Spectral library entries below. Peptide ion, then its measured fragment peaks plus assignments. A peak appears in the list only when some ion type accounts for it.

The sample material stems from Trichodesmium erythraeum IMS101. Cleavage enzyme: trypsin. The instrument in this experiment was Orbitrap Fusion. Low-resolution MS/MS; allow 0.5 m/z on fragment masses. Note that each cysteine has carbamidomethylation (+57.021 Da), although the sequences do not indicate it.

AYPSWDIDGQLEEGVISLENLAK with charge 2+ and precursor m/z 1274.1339
159.1 0.408 (imm W)
200.2 0.290 (y2-H2O)
218.1 0.248 (y2)
235.1 0.149 (b2)
445.2 0.312 (y4)
557.2 0.319 (y5-NH3)
574.2 0.390 (y5)
687.4 0.203 (y6)
774.4 1.000 (y7)
775.4 0.240 (y7 M+1)
833.4 0.183 (b7)
887.5 0.255 (y8)
1043.6 0.343 (y10)
1065.0 0.153 (y19++)
1599.8 0.215 (y15)
1600.7 0.165 (y15 M+1)
Confidence: 0.99

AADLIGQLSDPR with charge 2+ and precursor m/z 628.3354
143.1 0.055 (b2)
157.1 0.027 (y1-H2O)
175.1 0.102 (y1)
255.1 0.050 (y2-NH3)
258.1 0.356 (b3)
272.2 1.000 (y2)
343.2 0.151 (a4)
371.2 0.115 (b4)
474.2 0.030 (y4)
484.3 0.033 (b5)
587.3 0.053 (y5)
772.4 0.507 (y7)
885.5 0.188 (y8)
886.5 0.056 (y8 M+1)
Confidence: 0.99

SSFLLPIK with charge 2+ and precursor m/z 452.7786
129.1 0.192 (y1-H2O)
147.1 0.474 (y1 or a2)
157.1 0.046 (b2-H2O)
175.1 0.204 (b2)
260.2 0.073 (y2)
304.1 0.090 (b3-H2O)
339.3 0.052 (y3-H2O)
357.2 1.000 (y3)
358.2 0.222 (y3 M+1)
407.2 0.052 (a4)
417.2 0.056 (b4-H2O)
470.3 0.195 (y4)
530.3 0.050 (b5-H2O)
583.3 0.205 (y5)
627.3 0.056 (b6-H2O)
730.5 0.173 (y6)
Confidence: 0.99